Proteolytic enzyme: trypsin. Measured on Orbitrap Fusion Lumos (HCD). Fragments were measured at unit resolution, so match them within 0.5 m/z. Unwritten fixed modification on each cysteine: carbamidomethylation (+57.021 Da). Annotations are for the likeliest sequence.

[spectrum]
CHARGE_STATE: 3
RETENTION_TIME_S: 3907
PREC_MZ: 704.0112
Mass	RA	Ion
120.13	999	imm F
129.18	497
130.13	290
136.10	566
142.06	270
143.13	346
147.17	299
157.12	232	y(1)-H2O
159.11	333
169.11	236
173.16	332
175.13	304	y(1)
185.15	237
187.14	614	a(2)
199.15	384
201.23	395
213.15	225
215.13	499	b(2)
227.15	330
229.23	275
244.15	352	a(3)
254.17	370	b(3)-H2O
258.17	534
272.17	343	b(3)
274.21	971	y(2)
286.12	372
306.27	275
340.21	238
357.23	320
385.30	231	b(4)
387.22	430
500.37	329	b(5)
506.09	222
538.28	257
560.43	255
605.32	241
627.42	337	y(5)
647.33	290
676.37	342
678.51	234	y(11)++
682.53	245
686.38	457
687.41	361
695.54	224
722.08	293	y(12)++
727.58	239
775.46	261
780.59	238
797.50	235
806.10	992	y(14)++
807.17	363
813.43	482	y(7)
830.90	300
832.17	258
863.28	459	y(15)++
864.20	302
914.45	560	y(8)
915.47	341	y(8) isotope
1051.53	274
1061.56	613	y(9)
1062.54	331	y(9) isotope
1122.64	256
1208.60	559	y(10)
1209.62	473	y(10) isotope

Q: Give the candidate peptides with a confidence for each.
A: ITGLDPASFFFTGEHTDVR [confident]

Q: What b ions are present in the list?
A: b2, b3, b4 and b5.

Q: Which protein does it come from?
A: PLAT domain-containing protein (A0A913YK19), residues 192 to 210.